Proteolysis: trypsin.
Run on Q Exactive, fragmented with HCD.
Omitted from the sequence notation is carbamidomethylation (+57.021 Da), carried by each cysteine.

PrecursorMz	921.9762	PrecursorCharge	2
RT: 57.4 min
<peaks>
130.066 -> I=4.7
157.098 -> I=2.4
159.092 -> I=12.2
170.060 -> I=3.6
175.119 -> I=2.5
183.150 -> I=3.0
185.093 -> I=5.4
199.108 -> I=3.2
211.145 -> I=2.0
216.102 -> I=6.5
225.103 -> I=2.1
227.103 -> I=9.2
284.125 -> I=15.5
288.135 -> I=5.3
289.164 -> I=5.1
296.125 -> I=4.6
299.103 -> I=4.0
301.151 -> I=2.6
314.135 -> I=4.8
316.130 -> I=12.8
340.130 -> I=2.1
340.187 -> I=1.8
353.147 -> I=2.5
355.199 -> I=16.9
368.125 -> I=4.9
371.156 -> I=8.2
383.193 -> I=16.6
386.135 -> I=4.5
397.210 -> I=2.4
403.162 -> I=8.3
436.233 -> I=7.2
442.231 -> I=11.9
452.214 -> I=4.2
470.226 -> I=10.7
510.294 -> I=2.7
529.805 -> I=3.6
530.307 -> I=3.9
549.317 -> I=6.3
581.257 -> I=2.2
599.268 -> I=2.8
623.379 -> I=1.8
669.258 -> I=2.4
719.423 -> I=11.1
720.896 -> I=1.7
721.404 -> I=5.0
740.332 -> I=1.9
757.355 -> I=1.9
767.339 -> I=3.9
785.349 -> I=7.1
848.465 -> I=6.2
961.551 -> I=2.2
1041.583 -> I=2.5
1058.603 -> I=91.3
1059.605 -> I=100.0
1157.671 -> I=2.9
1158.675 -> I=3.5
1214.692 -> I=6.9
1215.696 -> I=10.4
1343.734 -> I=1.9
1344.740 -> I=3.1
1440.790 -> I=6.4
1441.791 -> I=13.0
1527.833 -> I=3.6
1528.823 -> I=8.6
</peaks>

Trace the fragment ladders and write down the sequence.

Precursor m/z 921.9762, charge 2+, neutral mass 1841.938 Da.

y series, C-terminal residue first, counted from water plus a proton (19.018):
y1 175.119: +156.101 = R
y? 289.164: +114.045 = maybe N, or G + G
y? 436.233: +147.069 = F
y? 549.317: +113.084 = L/I
y? 719.423: +170.106 = a gap that may be A + V, or G + L/I (this step gives no order)
y? 848.465: +129.042 = E
y? 961.551: +113.086 = L/I
y? 1058.603: +97.052 = P
y? 1157.671: +99.068 = V
y? 1214.692: +57.021 = G
y? 1343.734: +129.042 = E
y? 1440.790: +97.056 = P
y? 1527.833: +87.043 = S
From the last y ion to the intact peptide (MH+): 315.11 = a gap that may be E + W (this step gives no order)

From the N-terminus, the b series, with one proton (1.007) as its origin:
b2 316.130: +315.123 = a gap that may be E + W (this step gives no order)
b3 403.162: +87.032 = S
b? 785.349: +382.187 = an open gap

The steps fix [gap 315.123]SPEGVPLE[gap 170.106]LF[gap 114.045]R, where a mass stands for residues that they leave open. Any L could be I.

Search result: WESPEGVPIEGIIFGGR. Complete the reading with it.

The gap of 315.123 is WE, calculated 315.122.
The gap of 170.106 is GI, calculated 170.106.
The gap of 114.045 is GG, calculated 114.043.
Whole peptide: calculated 1841.931 Da, measured 1841.938.

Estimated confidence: 99%
Annotated peaks: y10+ isotope (1059.605), y10+ (1058.603), internal PEGV (383.193), internal PEG (284.125), b2+ (316.130), imm. W (159.092), y7+ (719.423), b3+ (403.162), internal SPEG (371.156), y4+ (436.233), b7+ (785.349), y12+ (1214.692), y14+ (1440.790), y5+ (549.317), y8+ (848.465), a2+ (288.135), y3+ (289.164), internal ESP (314.135), internal ESP-H2O (296.125), y10++ isotope (530.307), b7-H2O+ (767.339), y10++ (529.805), y15+ (1527.833), y11+ isotope (1158.675), y11+ (1157.671), internal PIEGI (510.294), y1+ (175.119), y10-NH3+ (1041.583), internal PIEG (397.210), y9+ (961.551), a7+ (757.355), y13+ (1343.734), internal PIE (340.187), internal PIEGII (623.379), y14++ (720.896)